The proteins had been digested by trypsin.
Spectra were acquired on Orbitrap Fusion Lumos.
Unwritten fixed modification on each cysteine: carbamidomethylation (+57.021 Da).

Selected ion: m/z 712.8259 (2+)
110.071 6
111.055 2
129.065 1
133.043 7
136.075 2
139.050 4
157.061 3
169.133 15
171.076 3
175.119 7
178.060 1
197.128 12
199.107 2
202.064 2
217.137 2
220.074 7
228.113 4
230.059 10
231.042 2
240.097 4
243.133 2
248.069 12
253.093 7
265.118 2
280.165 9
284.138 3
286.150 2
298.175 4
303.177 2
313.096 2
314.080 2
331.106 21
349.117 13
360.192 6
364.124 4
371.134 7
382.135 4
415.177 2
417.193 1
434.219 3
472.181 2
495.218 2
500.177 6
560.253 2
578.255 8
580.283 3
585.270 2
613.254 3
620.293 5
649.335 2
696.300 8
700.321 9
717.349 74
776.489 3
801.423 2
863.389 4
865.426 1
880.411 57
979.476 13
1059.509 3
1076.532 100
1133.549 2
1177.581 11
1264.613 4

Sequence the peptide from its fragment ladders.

The uncharged mass of the precursor at m/z 712.8259 (2+) is 1423.637 Da.

From a start of water plus a proton (19.018), the y ions read from the C-terminal end:
y1 175.119: +156.101 = R
y2 303.177: +128.058 = Q
y3 434.219: +131.042 = M
y4 620.293: +186.074 = W
y5 717.349: +97.056 = P
y6 880.411: +163.062 = Y
y7 979.476: +99.065 = V
y8 1076.532: +97.056 = P
y9 1177.581: +101.049 = T
y10 1264.613: +87.032 = S
Gap between the last y ion and the whole peptide (MH+): 160.03 = C(+57.02)

b ladder (N-terminus first), start = proton (1.007):
b2 248.069: +247.062 = maybe C(+57.02) + S; order not shown
b3 349.117: +101.048 = T

Answer: the peptide is CSTPVYPWMQR, with calculated mass 1423.638 Da.

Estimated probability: 99%
Fragment matches: y(1) = 175.119, y(2) = 303.177, y(3) = 434.219, y(4) = 620.293, y(5) = 717.349, y(6) = 880.411, y(7) = 979.476, y(8) = 1076.532, y(9) = 1177.581, y(10) = 1264.613, b(2) = 248.069, b(3) = 349.117, y(2)-17 = 286.150, y(3)-17 = 417.193, y(5)-17 = 700.321, y(6)-17 = 863.389, y(8)-17 = 1059.509, y(9)-18(2+) = 580.283, b(2)-18 = 230.059, b(3)-18 = 331.106, a(1) = 133.043, a(2) = 220.074, int PV-28 = 169.133, int PV = 197.128, int TP = 199.107, int TPV-18 = 280.165, int PW = 284.138, int TPV = 298.175, int PVY = 360.192, int PWM = 415.177, imm(Y) = 136.075